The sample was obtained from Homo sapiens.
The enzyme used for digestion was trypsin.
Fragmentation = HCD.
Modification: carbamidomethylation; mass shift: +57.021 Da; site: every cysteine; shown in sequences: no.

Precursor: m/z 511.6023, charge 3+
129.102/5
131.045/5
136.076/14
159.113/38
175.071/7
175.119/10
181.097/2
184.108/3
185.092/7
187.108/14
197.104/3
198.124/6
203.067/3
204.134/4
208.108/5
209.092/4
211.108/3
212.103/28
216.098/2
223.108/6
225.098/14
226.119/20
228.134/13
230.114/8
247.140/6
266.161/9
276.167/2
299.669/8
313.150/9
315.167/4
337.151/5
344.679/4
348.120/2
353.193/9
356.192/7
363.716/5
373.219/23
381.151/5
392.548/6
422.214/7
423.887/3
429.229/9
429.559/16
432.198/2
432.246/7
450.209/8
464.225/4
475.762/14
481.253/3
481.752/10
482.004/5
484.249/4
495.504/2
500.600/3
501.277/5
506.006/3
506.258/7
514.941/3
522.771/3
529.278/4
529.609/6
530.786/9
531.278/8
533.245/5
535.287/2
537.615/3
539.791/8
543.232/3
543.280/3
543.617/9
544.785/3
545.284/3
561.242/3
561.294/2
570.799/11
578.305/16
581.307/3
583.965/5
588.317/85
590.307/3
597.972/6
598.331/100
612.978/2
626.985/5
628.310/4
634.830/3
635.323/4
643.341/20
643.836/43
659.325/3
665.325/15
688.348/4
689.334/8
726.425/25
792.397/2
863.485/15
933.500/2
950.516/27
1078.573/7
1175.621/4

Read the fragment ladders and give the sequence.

The precursor m/z of 511.6023 at charge 3+ translates to a neutral mass of 1531.785 Da.

y series read C-terminus first; origin at water plus a proton (19.018):
y1 175.119: +156.101 = R
y2 276.167: +101.048 = T
y3 373.219: +97.052 = P
y4 501.277: +128.058 = Q
y5 598.331: +97.054 = P
y6 726.425: +128.094 = K
y7 863.485: +137.060 = H
y8 950.516: +87.031 = S
y9 1078.573: +128.057 = Q
y10 1175.621: +97.048 = P
What is left from the last y ion to MH+: 357.17 = a gap that this step does not resolve

b-ion ladder, read starting at the N-terminus, from a single proton (1.007):
b1 131.045: +130.038 = S with the terminal +43.01
b2 230.114: +99.069 = V

From b 230.114, y 1175.621 and the neutral mass: 128.06 = Q

Matched peptide: (+43.01)-SVQPQSHKPQPTR. Calculated mass: 1531.786 Da.

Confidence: 99%
Labelled peaks:
598.331 y5
588.317 y10^2
643.836 y11-NH3^2
212.103 b2-H2O
950.516 y8
726.425 y6
373.219 y3
643.341 y11-H2O^2
226.119 int(QP)
578.305 int(PQSHK)
863.485 y7
475.762 y8^2
225.098 int(SH)
228.134 int(VQ)
175.119 y1
530.786 y9-H2O^2
313.150 int(PQS)
266.161 int(HK)
353.193 int(SHK)
531.278 y9-NH3^2
299.669 y5^2
539.791 y9^2
230.114 b2
450.209 int(PQSH)
1078.573 y9
356.192 y3-NH3
432.246 y7^2
198.124 int(QP-CO)
392.548 y10^3
501.277 y4
363.716 y6^2
131.045 b1
1175.621 y10
484.249 y4-NH3
197.104 int(SH-CO)
581.307 y5-NH3
481.253 int(QSHK)
216.098 int(QS)
276.167 y2